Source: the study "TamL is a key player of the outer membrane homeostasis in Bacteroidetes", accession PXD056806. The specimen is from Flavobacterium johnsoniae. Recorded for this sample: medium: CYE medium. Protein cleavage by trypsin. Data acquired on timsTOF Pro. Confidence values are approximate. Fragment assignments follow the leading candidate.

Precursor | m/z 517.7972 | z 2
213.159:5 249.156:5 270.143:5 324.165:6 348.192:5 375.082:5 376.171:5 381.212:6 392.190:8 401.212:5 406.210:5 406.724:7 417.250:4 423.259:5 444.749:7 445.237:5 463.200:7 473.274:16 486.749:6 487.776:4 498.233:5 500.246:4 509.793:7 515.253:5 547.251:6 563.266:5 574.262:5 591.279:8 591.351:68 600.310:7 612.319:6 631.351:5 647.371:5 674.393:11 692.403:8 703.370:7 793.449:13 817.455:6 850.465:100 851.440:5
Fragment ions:
m/z 423.259: y3 +YIK
m/z 591.351: y5 +PA
m/z 692.403: y6 +T
m/z 793.449: y7 +T
m/z 850.465: y8 +G
m/z 674.393: y6-H2O
m/z 473.274: y9-H2O++
m/z 270.143: int. TPA
m/z 348.192: int. AYI
Sequence: AIGTTPAYIK (firm, 99%)
Mods: none; Error: -0.9 ppm; Share of listed intensity explained: 56%; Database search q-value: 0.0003; Source protein: Peptidase M56, BlaR1 (Fjoh_3210, A5FEY9)